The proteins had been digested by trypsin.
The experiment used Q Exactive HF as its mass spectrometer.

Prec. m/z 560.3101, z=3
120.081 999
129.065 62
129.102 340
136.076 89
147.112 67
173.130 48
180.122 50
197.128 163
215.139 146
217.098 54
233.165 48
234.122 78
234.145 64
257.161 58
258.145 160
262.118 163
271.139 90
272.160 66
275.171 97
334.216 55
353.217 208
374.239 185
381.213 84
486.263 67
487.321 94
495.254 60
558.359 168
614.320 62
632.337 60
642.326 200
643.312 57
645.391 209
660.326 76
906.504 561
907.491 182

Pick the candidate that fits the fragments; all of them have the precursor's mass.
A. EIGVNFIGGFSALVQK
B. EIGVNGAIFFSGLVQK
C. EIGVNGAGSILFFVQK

Chosen: A (EIGVNFIGGFSALVQK). A count of matched b and y ions gives 8 for A, 4 for B and 3 for C.

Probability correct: 99%
Identified fragments: 147.112 -> y1 | 275.171 -> y2 | 374.239 -> y3 | 487.321 -> y4 | 558.359 -> y5 | 645.391 -> y6 | 906.504 -> y9 | 660.326 -> b6 | 129.102 -> y1-18 | 257.161 -> y2-18 | 258.145 -> y2-17 | 632.337 -> y12-17(2+) | 381.213 -> b4-18 | 495.254 -> b5-18 | 642.326 -> b6-18 | 643.312 -> b6-17 | 215.139 -> a2 | 272.160 -> a3 | 234.122 -> int NF-28 | 262.118 -> int NF | 271.139 -> int GVN | 120.081 -> F immonium